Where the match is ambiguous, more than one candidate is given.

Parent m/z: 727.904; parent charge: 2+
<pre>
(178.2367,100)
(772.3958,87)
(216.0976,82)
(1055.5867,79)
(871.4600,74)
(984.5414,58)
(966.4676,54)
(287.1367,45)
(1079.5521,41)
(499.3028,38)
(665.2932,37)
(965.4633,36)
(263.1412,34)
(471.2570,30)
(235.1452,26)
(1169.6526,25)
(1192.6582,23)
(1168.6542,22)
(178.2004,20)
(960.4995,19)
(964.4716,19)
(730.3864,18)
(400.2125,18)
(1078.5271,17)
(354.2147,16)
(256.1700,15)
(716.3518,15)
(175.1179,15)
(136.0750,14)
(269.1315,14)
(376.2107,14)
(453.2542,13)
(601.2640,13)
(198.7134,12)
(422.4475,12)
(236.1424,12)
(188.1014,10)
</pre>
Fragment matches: no ion series assigned
Possible peptides: not identified
Observed mass: 1453.793 Da

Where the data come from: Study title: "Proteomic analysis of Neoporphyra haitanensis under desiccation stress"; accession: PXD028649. Material from Pyropia haitanensis was analysed. Experimental condition: material: thalli; treatment: hydrated (control). Enzyme used for proteolysis: trypsin. Instrument = Orbitrap Fusion Lumos; fragmentation = HCD.